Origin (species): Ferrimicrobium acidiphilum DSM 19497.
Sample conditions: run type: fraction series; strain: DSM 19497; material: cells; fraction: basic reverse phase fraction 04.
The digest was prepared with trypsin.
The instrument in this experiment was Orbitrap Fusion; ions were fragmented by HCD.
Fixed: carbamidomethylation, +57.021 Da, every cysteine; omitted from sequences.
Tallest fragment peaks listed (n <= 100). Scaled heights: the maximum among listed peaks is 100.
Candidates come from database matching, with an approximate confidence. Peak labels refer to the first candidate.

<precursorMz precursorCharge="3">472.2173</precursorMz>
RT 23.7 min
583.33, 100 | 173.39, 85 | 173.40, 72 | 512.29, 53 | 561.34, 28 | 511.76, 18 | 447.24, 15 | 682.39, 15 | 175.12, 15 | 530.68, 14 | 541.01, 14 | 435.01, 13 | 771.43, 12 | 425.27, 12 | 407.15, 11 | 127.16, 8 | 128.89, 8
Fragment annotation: {"y5": 583.33, "y4": 512.29, "y9-NH3++": 511.76, "y8-NH3++": 447.24, "y6": 682.39, "y1": 175.12, "y3": 425.27}
Sequence: EDMENNVASLHR
Probability: 0.90
Mass error: -0.4 ppm; Intensity explained: 46%; Backbone bonds with an ion: 5 of 11; From protein: ATP-dependent Clp protease adapter protein ClpS (clpS, A0A0D8FTN3); Location: 74-85; Protein's organism: Ferrimicrobium acidiphilum; Order not shown by the fragments: E1-N6, L10-H11